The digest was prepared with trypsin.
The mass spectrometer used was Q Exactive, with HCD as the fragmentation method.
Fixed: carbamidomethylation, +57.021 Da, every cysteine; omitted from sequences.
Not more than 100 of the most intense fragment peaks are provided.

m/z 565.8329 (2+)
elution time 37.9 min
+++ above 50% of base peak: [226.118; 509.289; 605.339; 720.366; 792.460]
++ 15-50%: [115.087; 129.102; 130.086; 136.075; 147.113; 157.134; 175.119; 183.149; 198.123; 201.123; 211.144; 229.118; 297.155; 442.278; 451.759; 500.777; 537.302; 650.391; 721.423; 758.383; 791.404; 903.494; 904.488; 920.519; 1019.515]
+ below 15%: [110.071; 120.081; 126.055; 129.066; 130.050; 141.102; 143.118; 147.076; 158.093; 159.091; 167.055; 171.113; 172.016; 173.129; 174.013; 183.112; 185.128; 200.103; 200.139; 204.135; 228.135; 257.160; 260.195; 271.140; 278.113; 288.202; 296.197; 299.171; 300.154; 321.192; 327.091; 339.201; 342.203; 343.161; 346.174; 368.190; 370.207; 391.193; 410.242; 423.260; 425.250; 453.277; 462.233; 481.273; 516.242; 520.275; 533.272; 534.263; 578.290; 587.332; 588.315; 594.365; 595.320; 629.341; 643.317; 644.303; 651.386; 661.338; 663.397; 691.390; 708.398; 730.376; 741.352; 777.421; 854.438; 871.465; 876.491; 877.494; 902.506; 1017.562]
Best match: LPQAALNYIK
Probability correct: 0.99
Other possibilities: none close
Molecular formula: C53H87N13O14 | Precursor mass error: +1.5 ppm | Share of listed intensity explained: 43% | Bond coverage: 9 of 9 | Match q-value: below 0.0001 | Precursor neutral mass: 1129.651 Da | Stretches of unproven order: none
Labelled peaks: 792.460 -> y7, 509.289 -> y9^2, 147.113 -> y1, 136.075 -> imm. Y, 920.519 -> y8, 903.494 -> y8-17, 183.149 -> a2, 721.423 -> y6, 500.777 -> y9-17^2, 297.155 -> internal PQA, 129.102 -> y1-18, 130.086 -> y1-17, 650.391 -> y5, 537.302 -> y4, 211.144 -> b2, 368.190 -> internal PQAA, 595.320 -> internal PQAALN, 423.260 -> y3, 260.195 -> y2, 1017.562 -> y9, 339.201 -> b3, 481.273 -> b5, 708.398 -> b7, 299.171 -> internal ALN, 462.233 -> internal ALNY, 370.207 -> internal AALN, 321.192 -> b3-18, 854.438 -> b8-17, 871.465 -> b8, 410.242 -> b4, 271.140 -> internal QAA, 520.275 -> y4-17, 453.277 -> a5, 594.365 -> b6